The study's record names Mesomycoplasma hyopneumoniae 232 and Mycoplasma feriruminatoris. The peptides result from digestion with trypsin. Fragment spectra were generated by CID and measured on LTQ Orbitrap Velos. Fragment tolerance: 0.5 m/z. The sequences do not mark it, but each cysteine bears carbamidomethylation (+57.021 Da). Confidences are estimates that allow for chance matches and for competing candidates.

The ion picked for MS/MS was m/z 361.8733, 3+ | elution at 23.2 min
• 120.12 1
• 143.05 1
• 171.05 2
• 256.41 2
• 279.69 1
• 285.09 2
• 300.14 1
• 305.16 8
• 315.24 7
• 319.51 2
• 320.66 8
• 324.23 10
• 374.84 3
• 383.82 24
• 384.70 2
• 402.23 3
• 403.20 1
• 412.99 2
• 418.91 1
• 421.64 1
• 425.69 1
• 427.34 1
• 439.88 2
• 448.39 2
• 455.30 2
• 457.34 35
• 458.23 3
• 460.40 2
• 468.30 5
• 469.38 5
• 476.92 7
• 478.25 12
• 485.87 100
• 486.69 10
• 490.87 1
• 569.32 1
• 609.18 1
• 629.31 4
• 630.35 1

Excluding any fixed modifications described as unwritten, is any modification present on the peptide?
The answer is no.

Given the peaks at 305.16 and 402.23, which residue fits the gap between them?
The gap amounts to 97.07; the matching residue is proline (P) at residue mass 97.05.

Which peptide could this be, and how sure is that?
  LGFHARPASK	99%

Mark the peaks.
305.16	y3+
402.23	y4+
629.31	y6+
315.24	y6++
383.82	y7++
457.34	y8++
485.87	y9++
324.23	y9+++
171.05	b2+
374.84	y7-H2O++
448.39	y8-H2O++
476.92	y9-H2O++
460.40	b9-H2O++
403.20	y4+ isotope
630.35	y6+ isotope

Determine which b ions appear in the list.
b2.

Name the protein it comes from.
Phosphocarrier protein hpr (ptsH, Q5ZZS9, Mesomycoplasma hyopneumoniae), residues 12 to 21.

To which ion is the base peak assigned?
m/z 485.87 is y9++: the last 9 residues (GFHARPASK), charge 2+.